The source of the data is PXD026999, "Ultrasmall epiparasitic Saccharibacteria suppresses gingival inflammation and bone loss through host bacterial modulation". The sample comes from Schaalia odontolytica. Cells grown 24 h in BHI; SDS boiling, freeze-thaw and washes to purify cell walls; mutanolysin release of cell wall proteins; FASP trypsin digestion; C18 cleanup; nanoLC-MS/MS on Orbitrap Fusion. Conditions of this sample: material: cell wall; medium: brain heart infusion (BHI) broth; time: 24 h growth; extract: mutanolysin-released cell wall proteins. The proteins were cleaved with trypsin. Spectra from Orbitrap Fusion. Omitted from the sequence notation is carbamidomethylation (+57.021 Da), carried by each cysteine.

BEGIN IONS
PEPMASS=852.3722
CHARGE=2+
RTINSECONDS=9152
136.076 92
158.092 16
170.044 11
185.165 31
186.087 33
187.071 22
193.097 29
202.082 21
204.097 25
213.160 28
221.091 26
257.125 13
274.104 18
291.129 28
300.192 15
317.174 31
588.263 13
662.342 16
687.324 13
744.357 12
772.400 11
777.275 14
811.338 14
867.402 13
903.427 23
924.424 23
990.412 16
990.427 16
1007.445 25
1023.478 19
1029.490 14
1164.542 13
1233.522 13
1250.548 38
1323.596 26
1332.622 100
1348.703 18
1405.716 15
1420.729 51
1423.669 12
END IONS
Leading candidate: VLSWYDNEWGYSNA (confidence 90%)
Modified residues: none
Precursor mass error: +2.1 ppm
Bond coverage: 6 of 13
Termini: one end was not made by the enzyme
Order not fixed by the main ion series: V1-L2, W4-E8, W9-G10, N13-A14
Annotation:
ion	m/z
imm Y	136.076
a2	185.165
y2-18	186.087
y2-17	187.071
y2	204.097
b2	213.160
y3-17	274.104
y3	291.129
b3	300.192
b8-17	990.427
b8	1007.445
b10-17	1233.522
b10	1250.548